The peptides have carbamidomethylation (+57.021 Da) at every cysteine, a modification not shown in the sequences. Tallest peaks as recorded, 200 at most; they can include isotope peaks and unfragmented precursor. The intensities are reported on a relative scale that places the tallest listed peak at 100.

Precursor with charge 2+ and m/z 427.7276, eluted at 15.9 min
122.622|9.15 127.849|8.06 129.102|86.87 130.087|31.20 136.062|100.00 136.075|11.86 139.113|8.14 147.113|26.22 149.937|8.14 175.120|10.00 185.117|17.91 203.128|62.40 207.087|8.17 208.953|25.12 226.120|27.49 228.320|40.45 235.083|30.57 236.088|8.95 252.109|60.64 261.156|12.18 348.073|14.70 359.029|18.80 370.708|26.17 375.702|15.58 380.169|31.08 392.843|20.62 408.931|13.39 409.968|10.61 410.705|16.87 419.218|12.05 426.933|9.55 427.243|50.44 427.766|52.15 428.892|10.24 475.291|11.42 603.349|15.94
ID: NHQITNK
Probability: 99%
Competing matches: n/a
PTMs: none; Monoisotopic mass: 853.4406 Da; Precursor mass error: +0.0 ppm; Backbone bonds with an ion: 5 of 6; From protein: PilC2 (pilC2, B6SE68); Cleavage: one end was not made by the enzyme
Fragment ions:
129.102 → y1-H2O+
252.109 → b2+
130.087 → y1-NH3+
380.169 → b3+
235.083 → b2-NH3+
147.113 → y1+
370.708 → y6++
603.349 → y5+
261.156 → y2+
419.218 → prec-NH3++
475.291 → y4+
236.088 → b2-NH3+ M+1

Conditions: The biological source of the sample is Kingella kingae PYKK081. Sample conditions: strain: KK03; genotype: wild type; material: purified type IV pili; medium: chocolate agar. Proteolytic enzyme: trypsin. MS used: Orbitrap Exploris 480.